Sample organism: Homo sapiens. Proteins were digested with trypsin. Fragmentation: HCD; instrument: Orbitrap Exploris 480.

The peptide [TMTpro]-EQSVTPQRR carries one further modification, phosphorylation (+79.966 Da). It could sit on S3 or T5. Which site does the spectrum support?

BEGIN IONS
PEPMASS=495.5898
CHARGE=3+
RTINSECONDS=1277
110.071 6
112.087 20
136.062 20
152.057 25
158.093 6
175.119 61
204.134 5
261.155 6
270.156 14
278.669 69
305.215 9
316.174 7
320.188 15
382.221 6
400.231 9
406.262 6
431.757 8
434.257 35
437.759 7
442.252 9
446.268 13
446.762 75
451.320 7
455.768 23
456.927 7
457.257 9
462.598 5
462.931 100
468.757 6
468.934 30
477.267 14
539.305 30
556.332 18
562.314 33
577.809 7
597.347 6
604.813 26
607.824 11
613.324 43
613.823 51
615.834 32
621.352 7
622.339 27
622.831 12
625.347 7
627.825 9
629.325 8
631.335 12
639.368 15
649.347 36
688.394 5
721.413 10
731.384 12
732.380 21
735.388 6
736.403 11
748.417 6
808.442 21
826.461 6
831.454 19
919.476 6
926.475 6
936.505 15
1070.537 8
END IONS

T5 fits b3+ at 649.347 and b4+ at 748.417; the alternative, S3, fails to. It sits on T5: [TMTpro]-EQSVT[Phospho]PQRR.

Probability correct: 99%
Annotated peaks: {"imm(R-NH3)": 112.09, "y1-NH3+": 158.09, "y1+": 175.12, "y4-NH3++": 270.16, "y4++": 278.67, "intact tag": 305.22, "y5-H3PO4++": 320.19, "PQR internal": 382.22, "a1+": 406.26, "b1+": 434.26, "y3-NH3+": 442.25, "prec-H3PO4+++": 462.93, "y8-H3PO4++": 477.27, "y4-NH3+": 539.31, "y4+": 556.33, "b2+": 562.31, "a3+": 621.35, "b3-H2O+": 631.34, "y5-H3PO4+": 639.37, "b3+": 649.35, "b4-NH3+": 731.38, "b4+": 748.42, "b5-H3PO4+": 831.45}